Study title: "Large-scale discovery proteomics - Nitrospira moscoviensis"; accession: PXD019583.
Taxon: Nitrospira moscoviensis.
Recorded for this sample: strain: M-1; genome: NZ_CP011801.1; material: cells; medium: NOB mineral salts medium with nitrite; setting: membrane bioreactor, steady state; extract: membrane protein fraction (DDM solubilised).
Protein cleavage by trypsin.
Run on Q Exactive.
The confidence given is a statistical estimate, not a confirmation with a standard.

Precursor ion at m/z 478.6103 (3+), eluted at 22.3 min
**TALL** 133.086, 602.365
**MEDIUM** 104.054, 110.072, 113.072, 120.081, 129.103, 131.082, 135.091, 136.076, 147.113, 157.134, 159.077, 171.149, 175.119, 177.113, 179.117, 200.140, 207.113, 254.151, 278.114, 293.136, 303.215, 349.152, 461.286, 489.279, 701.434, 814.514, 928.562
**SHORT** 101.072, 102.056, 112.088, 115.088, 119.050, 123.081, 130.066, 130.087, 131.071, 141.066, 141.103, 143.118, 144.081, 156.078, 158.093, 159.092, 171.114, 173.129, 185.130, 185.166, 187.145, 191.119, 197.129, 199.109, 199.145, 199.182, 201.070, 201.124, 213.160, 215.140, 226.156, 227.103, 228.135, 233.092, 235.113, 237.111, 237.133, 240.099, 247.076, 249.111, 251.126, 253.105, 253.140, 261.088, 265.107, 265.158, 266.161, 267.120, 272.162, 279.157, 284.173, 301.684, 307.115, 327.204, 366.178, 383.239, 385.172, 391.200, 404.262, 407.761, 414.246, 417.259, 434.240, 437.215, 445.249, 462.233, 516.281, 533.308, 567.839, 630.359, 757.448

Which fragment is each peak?
102.06  immonium E
112.09  immonium R-NH3
131.08  a2
136.08  immonium Y
141.07  b2-H2O
158.09  y1-NH3
159.08  b2
175.12  y1
254.15  b3-H2O
272.16  b3
301.68  y5^2
303.22  y2
327.20  internal-NLV
349.15  internal-AYN
391.20  internal-YNL
407.76  y7^2
414.25  y3-H2O
462.23  internal-LAYN
489.28  y4
602.37  y5
630.36  b12^2
701.43  y6
814.51  y7
928.56  y8

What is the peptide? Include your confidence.
- GTLAYNLVLGEKR (prob. 0.99)

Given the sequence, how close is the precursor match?
Calculated m/z 478.6085 implies an error of +3.7 ppm.

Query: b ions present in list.
b2, b3 and b12.

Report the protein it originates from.
Peptidoglycan-associated lipoprotein (pal, A0A0K2GHI1), residues 172 to 184.

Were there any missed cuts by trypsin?
1, on the C-terminal side of K12.